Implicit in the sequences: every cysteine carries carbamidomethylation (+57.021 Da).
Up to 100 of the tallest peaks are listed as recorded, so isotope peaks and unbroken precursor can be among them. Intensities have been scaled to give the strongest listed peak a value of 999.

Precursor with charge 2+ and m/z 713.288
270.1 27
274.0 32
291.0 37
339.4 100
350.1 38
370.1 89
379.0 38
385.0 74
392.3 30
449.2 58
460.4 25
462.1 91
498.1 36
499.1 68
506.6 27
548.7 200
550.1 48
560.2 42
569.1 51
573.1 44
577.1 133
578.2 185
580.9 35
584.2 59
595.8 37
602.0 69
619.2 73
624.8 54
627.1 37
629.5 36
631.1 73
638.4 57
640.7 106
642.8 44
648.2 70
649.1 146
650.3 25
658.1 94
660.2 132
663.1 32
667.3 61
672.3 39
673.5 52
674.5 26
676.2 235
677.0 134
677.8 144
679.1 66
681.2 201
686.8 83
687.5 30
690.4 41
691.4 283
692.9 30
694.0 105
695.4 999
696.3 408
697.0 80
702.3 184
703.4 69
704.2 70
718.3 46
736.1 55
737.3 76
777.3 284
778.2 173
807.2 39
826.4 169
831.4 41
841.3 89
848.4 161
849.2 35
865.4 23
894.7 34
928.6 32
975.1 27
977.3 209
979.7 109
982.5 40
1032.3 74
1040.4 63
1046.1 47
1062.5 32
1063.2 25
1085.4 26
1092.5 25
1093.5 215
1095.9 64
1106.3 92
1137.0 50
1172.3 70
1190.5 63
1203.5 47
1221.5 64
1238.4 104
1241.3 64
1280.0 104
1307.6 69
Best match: GM[Oxidation]EDEASIDDEAK
ID confidence: 99%
Elemental formula: C55H88N14O28S
Calculated mass: 1424.5613 Da
Explained intensity: 22%
Bonds covered: 8 of 12
Protein: Uncharacterized protein (KP509_34G032800, A0A8T2QK43)
Neutral mass: 1424.561 Da
Fragment matches: 449.2 [b4]; 462.1 [y4]; 550.1 [a5]; 577.1 [y5]; 578.2 [b5]; 631.1 [b6-H2O]; 649.1 [b6]; 672.3 [y6-H2O]; 690.4 [y6]; 718.3 [b7-H2O]; 736.1 [b7]; 777.3 [y7]; 778.2 [y7 isotope]; 848.4 [y8]; 977.3 [y9]; 1092.5 [y10]; 1190.5 [b11-H2O]; 1203.5 [y11-H2O]; 1221.5 [y11]

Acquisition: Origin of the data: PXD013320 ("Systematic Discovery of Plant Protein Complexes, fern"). The sample was taken from Ceratopteris richardii. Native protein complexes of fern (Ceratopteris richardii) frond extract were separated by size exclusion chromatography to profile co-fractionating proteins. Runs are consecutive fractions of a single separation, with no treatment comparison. Conditions of this sample: run type: fraction series; material: frond extract; extract: native extract, size exclusion chromatography. Protease for the digest: trypsin. The measurements were made on Orbitrap Fusion. Low-resolution MS/MS; allow 0.5 m/z on fragment masses.